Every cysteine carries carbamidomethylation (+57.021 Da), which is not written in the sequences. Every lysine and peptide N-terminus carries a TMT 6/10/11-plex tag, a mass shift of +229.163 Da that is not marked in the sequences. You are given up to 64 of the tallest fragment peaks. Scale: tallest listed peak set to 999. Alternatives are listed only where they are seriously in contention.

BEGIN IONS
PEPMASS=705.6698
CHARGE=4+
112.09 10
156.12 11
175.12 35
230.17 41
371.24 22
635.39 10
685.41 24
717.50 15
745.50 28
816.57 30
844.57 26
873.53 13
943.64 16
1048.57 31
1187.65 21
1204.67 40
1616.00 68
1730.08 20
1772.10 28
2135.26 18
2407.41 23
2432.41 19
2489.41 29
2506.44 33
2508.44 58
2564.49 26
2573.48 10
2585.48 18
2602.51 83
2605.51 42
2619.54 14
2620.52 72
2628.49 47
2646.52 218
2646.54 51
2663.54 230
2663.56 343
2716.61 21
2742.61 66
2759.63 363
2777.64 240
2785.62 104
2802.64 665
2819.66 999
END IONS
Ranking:
- KGTVVAEKDRPHEGTRPVR, highly likely, 90%
Calculated mass: 2818.6498 Da; Matched intensity: 34%; Bond coverage: 8 of 18; Source protein: Coronin-1A (CORO1A, P31146); Organism: Homo sapiens
Ions assigned:
112.09	Imm-R-NH3
175.12	y1
230.17	intact tag
371.24	y3
685.41	y6
717.50	a3
745.50	b3
816.57	a4
844.57	b4
943.64	b5
1048.57	y9
1187.65	y10-NH3
1204.67	y10
1616.00	b9
1772.10	b10
2135.26	b13
2432.41	b16-NH3
2819.66	precursor

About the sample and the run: Material from Homo sapiens was analysed. The sample: strain: iPSC line with NKX2-1 GFP and SFTPC tdTomato reporters; material: iPSC-derived alveolar epithelial type 2 cells; genotype: doxycycline-inducible KRAS G12D in AAVS1; extract: whole proteome; tmt mix: doxycycline vs vehicle. For digestion, trypsin was used. Mass spectrometer: Q Exactive HF-X. The software merged each recognised isotope cluster into one peak at charge 1.